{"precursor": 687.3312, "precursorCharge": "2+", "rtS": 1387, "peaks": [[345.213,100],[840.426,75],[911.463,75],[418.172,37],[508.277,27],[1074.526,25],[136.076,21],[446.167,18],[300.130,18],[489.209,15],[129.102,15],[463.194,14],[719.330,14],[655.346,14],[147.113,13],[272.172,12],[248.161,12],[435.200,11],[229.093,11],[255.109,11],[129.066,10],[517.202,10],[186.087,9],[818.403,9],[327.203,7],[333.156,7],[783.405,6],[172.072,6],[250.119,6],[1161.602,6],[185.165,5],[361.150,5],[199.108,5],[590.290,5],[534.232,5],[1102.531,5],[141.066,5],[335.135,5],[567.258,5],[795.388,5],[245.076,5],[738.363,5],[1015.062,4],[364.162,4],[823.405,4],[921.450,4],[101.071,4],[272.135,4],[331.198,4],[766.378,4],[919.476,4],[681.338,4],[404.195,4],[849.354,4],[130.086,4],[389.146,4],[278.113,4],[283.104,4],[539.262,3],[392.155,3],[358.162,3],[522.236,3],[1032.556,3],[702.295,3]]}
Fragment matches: 147.11 -> y_1+, 248.16 -> y_2+, 345.21 -> y_3+, 508.28 -> y_4+, 655.35 -> y_5+, 783.41 -> y_6+, 840.43 -> y_7+, 911.46 -> y_8+, 1074.53 -> y_9+, 129.07 -> b_2+, 186.09 -> b_3+, 300.13 -> b_4+, 463.19 -> b_5+, 534.23 -> b_6+, 129.10 -> y_1-H2O+, 130.09 -> y_1-NH3+, 327.20 -> y_3-H2O+, 766.38 -> y_6-NH3+, 823.41 -> y_7-NH3+, 283.10 -> b_4-NH3+, 446.17 -> b_5-NH3+, 517.20 -> b_6-NH3+, 849.35 -> b_9-NH3+, 101.07 -> a_2+, 272.14 -> a_4+, 435.20 -> a_5+, 172.07 -> internal GN, 199.11 -> internal PT, 229.09 -> internal GGN, 250.12 -> internal NY-CO, 278.11 -> internal NY, 333.16 -> internal GQF, 335.14 -> internal GNY, 392.16 -> internal GGNY, 404.20 -> internal AGQF, 136.08 -> imm. Y
Sequence: AGGNYAGQFYPTK
Probability correct: 99%
Mods: none; Molecular formula: C63H88N16O19; Calculated monoisotopic mass: 1372.6412 Da; Mass error: +4.9 ppm; Protein's organism: Cellulophaga lytica; Measured neutral mass: 1372.648 Da

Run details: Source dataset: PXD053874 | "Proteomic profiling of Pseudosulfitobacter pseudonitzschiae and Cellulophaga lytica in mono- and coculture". The study covers Cellulophaga lytica and Pseudosulfitobacter pseudonitzschiae. Sample details: material: cells from agar colonies; medium: RMAR agar (1.2% agar). Digested with trypsin. The mass spectrometer used was Orbitrap Exploris 480, with HCD as the fragmentation method.